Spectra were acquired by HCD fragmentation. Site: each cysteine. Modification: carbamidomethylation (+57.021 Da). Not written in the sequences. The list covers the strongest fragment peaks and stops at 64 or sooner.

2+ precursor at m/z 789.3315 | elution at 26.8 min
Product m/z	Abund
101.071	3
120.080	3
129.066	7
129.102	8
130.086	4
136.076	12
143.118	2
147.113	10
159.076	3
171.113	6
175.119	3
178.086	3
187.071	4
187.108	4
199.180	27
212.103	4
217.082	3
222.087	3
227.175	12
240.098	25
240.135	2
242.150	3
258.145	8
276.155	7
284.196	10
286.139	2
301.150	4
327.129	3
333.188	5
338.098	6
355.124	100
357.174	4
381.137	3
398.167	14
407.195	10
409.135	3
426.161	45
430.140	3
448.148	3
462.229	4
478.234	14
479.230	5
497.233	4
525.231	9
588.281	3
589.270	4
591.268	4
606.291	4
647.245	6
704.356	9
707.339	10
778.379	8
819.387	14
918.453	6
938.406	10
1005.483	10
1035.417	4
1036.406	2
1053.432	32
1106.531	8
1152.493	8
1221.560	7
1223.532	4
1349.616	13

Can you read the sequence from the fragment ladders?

In neutral form, the 2+ precursor at m/z 789.3315 has a mass of 1576.648 Da.

Here is the y series, read from the C-terminus and starting from water plus a proton (19.018):
y1 147.113: +128.095 = K
y2 276.155: +129.042 = E
y3 407.195: +131.040 = M
y4 478.234: +71.039 = A
y5 606.291: +128.057 = Q
y6 707.339: +101.048 = T
y7 778.379: +71.040 = A
y8 938.406: +160.027 = C(+57.02)
y9 1053.432: +115.026 = D
y10 1152.493: +99.061 = V
y11 1223.532: +71.039 = A
The last y ion falls 354.12 short of MH+, which corresponds to a gap, not read here

b ladder (N-terminus first), start = proton (1.007):
b ion 240.098: +239.091 = a gap, not read here
b ion 355.124: +115.026 = D
b ion 426.161: +71.037 = A
b ion 525.231: +99.070 = V

Together the steps give [239.091 Da]DAVDCATQAMEK, with each open stretch written as its mass.

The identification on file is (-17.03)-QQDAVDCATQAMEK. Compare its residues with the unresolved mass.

Gap 239.091 -> (-17.03)-QQ (239.091)
Calculated mass 1576.650 Da; observed 1576.648 Da.

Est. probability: 0.99
Fragment annotation: Q immonium = 101.071, y1-H2O = 129.102, y1-NH3 = 130.086, int. AV-CO = 143.118, y1 = 147.113, int. DA-CO = 159.076, int. AV = 171.113, int. DA = 187.071, a2 = 212.103, b2-H2O = 222.087, b2 = 240.098, y2-H2O = 258.145, y2 = 276.155, int. DAV = 286.139, int. ATQ = 301.150, a3 = 327.129, b3-NH3 = 338.098, b3 = 355.124, a4 = 398.167, y3 = 407.195, b4-NH3 = 409.135, b4 = 426.161, int. DCAT = 448.148, y4 = 478.234, a5 = 497.233, b5 = 525.231, y5-H2O = 588.281, y5 = 606.291, y6 = 707.339, y7 = 778.379, y8 = 938.406, y9-H2O = 1035.417, y9-NH3 = 1036.406, y9 = 1053.432, y10 = 1152.493, y11 = 1223.532